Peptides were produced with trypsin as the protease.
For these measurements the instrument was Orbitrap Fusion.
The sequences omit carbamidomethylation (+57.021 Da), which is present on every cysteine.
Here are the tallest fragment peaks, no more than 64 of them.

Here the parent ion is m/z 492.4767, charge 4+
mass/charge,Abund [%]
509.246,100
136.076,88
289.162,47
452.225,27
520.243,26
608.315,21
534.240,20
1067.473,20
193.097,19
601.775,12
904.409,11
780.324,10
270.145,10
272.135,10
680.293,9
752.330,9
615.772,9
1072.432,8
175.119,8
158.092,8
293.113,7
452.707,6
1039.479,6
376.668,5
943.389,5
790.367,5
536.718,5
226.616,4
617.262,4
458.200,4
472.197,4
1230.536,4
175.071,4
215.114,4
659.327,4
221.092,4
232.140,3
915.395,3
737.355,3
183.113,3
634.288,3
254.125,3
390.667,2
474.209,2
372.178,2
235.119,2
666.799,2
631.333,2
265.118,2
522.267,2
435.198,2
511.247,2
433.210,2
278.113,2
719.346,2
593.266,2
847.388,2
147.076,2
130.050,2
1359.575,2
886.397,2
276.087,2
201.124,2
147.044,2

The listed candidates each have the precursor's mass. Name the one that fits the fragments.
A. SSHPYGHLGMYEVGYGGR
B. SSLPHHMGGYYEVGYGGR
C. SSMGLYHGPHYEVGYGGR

Option B, SSLPHHMGGYYEVGYGGR. The matched b and y ions number 16 for A, 21 for B and 15 for C.

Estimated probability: 0.99
Fragment annotation: 509.25 (y(5)+), 136.08 (Y immonium), 289.16 (y(3)+), 452.23 (y(4)+), 608.32 (y(6)+), 534.24 (b(10)++), 1067.47 (b(10)+), 193.10 (internal GY-CO), 904.41 (b(9)+), 270.15 (b(3)-H2O+), 272.14 (y(3)-NH3+), 680.29 (b(12)++), 615.77 (b(11)++), 175.12 (y(1)+), 158.09 (y(1)-NH3+), 293.11 (internal YE), 452.71 (b(9)++), 1039.48 (a(10)+), 790.37 (b(7)+), 226.62 (y(4)++), 617.26 (internal PHHMGG), 1230.54 (b(11)+), 175.07 (b(2)+), 215.11 (y(2)-NH3+), 659.33 (b(6)+), 221.09 (internal GY), 232.14 (y(2)+), 737.36 (y(7)+), 183.11 (internal SL-H2O), 372.18 (internal PHH), 235.12 (internal PH), 631.33 (a(6)+), 265.12 (internal YE-CO), 522.27 (b(5)+), 435.20 (y(4)-NH3+), 278.11 (internal GGY), 719.35 (y(7)-H2O+), 847.39 (b(8)+), 147.08 (a(2)+), 1359.58 (b(12)+), 886.40 (b(9)-H2O+), 201.12 (internal SL)